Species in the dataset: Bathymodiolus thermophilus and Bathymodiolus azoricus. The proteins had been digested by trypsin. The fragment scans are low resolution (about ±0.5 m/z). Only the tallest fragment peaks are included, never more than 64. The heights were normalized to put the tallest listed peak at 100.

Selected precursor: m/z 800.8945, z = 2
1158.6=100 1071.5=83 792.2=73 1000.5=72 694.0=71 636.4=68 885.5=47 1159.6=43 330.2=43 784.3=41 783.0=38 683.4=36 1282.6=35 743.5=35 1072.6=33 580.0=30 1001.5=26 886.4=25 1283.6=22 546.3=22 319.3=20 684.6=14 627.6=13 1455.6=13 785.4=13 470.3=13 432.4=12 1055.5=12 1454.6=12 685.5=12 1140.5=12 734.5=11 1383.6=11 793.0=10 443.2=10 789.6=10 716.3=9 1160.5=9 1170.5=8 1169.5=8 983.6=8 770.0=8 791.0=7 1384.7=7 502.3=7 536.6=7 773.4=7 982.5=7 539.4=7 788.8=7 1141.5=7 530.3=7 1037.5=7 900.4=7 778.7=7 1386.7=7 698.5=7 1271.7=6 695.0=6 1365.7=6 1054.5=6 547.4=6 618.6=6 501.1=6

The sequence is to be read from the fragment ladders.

The precursor is at m/z 800.8945, its charge is 2+, and its neutral mass is 1599.774 Da.

y series read C-terminus first; origin at water plus a proton (19.018):
y? 319.3: +300.3 = possibly H + Y, or N + W
y? 432.4: +113.1 = L/I
y? 546.3: +113.9 = N
y? 683.4: +137.1 = H
y? 784.3: +100.9 = T
y? 885.5: +101.2 = T
y? 1000.5: +115.0 = D
y? 1071.5: +71.0 = A
y? 1158.6: +87.1 = S
y? 1271.7: +113.1 = L/I
y? 1386.7: +115.0 = D
The gap from the last y ion to the whole peptide (MH+) is 214.1, which corresponds to possibly D + V, or L/I + T

b ladder (N-terminus first), start = proton (1.007):
b? 330.2: +329.2 = an unread stretch
b? 443.2: +113.0 = L/I
b? 530.3: +87.1 = S
b? 716.3: +186.0 = possibly W, or A + D, or E + G, or S + V
b? 1055.5: +339.2 = an unread stretch
b? 1169.5: +114.0 = N
b? 1282.6: +113.1 = L/I
b? 1383.6: +101.0 = T
b? 1454.6: +71.0 = A
What is left from the last b ion to MH+ less water: 128.2 = K/Q

Sequence with mass gaps: <214.1>DLSADTTHNLTA(K/Q). L is written for L/I.

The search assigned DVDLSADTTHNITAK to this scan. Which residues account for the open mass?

DV weighs 214.095, for the gap of 214.1.
Whole peptide: calculated 1599.774 Da, measured 1599.774.

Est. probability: 0.99
Peak annotations: 319.3 [y3] | 330.2 [b3] | 432.4 [y4] | 443.2 [b4] | 501.1 [y9++] | 502.3 [a5] | 530.3 [b5] | 536.6 [y10++] | 546.3 [y5] | 547.4 [y5 13C] | 580.0 [y11++] | 627.6 [y12-H2O++] | 636.4 [y12++] | 683.4 [y6] | 694.0 [y13++] | 716.3 [b7] | 734.5 [y14-H2O++] | 743.5 [y14++] | 784.3 [y7] | 785.4 [y7 13C] | 792.2 [precursor-H2O++] | 885.5 [y8] | 886.4 [y8 13C] | 900.4 [b9-H2O] | 982.5 [y9-H2O] | 1000.5 [y9] | 1001.5 [y9 13C] | 1037.5 [b10-H2O] | 1054.5 [y10-NH3] | 1055.5 [b10] | 1071.5 [y10] | 1072.6 [y10 13C] | 1140.5 [y11-H2O] | 1158.6 [y11] | 1159.6 [y11 13C] | 1169.5 [b11] | 1271.7 [y12] | 1282.6 [b12] | 1283.6 [b12 13C] | 1365.7 [b13-H2O] | 1383.6 [b13] | 1384.7 [b13 13C] | 1386.7 [y13] | 1454.6 [b14] | 1455.6 [b14 13C]